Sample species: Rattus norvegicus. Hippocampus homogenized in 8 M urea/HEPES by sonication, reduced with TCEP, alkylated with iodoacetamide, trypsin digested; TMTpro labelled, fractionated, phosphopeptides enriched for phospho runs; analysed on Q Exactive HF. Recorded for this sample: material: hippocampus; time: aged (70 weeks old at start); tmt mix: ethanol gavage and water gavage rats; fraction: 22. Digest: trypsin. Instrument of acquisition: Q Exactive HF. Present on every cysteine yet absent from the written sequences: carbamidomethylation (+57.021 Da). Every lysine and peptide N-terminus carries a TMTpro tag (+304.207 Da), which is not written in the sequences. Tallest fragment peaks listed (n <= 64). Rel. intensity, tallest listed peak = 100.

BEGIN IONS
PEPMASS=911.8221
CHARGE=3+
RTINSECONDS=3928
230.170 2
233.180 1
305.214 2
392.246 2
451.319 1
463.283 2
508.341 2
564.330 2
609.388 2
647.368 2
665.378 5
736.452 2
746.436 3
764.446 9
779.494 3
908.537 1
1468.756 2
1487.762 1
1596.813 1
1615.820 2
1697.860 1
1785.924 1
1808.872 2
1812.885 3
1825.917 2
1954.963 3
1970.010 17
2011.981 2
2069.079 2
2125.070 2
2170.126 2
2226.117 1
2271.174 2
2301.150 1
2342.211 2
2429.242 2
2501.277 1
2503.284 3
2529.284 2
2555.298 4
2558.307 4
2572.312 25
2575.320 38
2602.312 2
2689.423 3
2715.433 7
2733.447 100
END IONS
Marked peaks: y(1) +K (451.32), y(2) +G (508.34), y(3) +T (609.39), y(5) +GL (779.49), y(6) +E (908.54), y(11) (1487.76), y(13) +GA (1615.82), y(15) +GL (1785.92), y(17) +PS (1970.01), y(18) +V (2069.08), y(19) +T (2170.13), y(20) +T (2271.17), y(21) +A (2342.21), b(1) +S (392.25), b(2) +A (463.28), b(3) +T (564.33), b(4) +T (665.38), b(5) +V (764.45), b(13) (1468.76), b(14) +Q (1596.81), b(15) +T (1697.86), b(16) +Q (1825.92), b(17) +E (1954.96), b(18) +G (2011.98), b(19) +L (2125.07), b(20) +T (2226.12), b(4)-H2O (647.37), b(5)-H2O (746.44), a(5) (736.45), prec (2733.45), whole tag (305.21)
Possible peptides: {"SATTVPSGLGAAEQTQEGLTGK with a sodium ion in place of a proton (+21.982 Da); the site is not settled": 0.90}
Neutral mass: 2732.444 Da